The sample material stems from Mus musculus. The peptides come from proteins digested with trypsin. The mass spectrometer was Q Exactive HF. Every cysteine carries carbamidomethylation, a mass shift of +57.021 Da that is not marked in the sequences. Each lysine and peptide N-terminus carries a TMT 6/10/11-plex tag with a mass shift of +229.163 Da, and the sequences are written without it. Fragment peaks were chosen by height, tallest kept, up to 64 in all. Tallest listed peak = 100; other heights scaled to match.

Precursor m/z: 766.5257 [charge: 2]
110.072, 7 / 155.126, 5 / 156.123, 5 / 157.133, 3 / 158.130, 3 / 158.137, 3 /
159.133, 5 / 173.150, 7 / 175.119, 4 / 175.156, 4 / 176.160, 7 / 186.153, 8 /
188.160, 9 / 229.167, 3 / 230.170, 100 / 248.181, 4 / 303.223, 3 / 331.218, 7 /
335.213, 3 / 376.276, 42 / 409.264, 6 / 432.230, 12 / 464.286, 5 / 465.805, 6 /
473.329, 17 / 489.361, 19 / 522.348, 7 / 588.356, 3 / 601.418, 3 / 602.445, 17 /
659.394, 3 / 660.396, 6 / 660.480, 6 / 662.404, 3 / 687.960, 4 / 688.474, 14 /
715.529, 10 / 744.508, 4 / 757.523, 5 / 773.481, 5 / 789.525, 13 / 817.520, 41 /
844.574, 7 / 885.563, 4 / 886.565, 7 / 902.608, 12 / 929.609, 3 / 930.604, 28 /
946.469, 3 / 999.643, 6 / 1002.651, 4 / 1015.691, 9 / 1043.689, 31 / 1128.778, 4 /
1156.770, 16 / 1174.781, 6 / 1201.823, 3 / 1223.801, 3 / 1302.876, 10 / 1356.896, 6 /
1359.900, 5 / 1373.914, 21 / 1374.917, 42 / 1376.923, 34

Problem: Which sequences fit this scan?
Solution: TKEILLK (confidence 98%)

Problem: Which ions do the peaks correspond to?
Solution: tag ion = 230.170, a1 = 303.223, b1 = 331.218, y1 = 376.276, b4²⁺ = 465.805, y2 = 489.361, b5²⁺ = 522.348, y6²⁺ = 601.418, y3 = 602.445, a2 = 660.480, b2 = 688.474, y4 = 715.529, precursor-H2O²⁺ = 757.523, a3 = 789.525, b3 = 817.520, y5 = 844.574, a4 = 902.608, b4 = 930.604, a5 = 1015.691, b5 = 1043.689, a6 = 1128.778, b6 = 1156.770, y6 = 1201.823

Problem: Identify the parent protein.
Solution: NADH dehydrogenase [ubiquinone] flavoprotein 1, mitochondrial (Ndufv1, Q91YT0), residues 65 to 71; it is shared, with other genes numbering 1.

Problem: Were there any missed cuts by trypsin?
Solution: 1: after K2.

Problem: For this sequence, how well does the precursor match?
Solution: With a calculated m/z of 766.5232, the error comes to +3.3 ppm.

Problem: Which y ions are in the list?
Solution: y1, y2, y3, y4, y5 and y6.